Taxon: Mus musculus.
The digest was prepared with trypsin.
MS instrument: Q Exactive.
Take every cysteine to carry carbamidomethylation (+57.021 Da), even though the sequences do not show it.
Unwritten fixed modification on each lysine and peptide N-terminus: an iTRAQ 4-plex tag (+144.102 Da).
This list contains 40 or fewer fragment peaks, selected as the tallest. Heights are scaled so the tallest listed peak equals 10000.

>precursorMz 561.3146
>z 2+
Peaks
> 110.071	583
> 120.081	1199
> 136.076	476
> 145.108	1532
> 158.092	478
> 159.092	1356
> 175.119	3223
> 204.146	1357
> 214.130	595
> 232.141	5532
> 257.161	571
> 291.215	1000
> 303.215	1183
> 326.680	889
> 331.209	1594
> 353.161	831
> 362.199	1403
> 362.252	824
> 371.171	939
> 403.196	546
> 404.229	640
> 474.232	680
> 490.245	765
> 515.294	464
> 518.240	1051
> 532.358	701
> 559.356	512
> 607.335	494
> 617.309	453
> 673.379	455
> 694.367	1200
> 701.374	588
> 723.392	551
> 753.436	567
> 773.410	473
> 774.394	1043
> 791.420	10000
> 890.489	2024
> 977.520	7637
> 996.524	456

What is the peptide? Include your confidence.
SVPSWFVR - 0.99

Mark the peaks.
120.081 F immonium, 145.108 intact tag, 158.092 y1-NH3, 159.092 W immonium, 175.119 y1, 204.146 a1, 232.141 b1, 257.161 y2-NH3, 303.215 a2, 331.209 b2, 353.161 internal PSW-H2O, 371.171 internal PSW, 404.229 y3-NH3, 515.294 b4, 518.240 internal PSWF, 607.335 y4, 617.309 internal PSWFV, 673.379 a5, 694.367 y5, 701.374 b5, 773.410 y6-H2O, 774.394 y6-NH3, 791.420 y6, 890.489 y7

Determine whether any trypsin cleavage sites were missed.
No missed sites.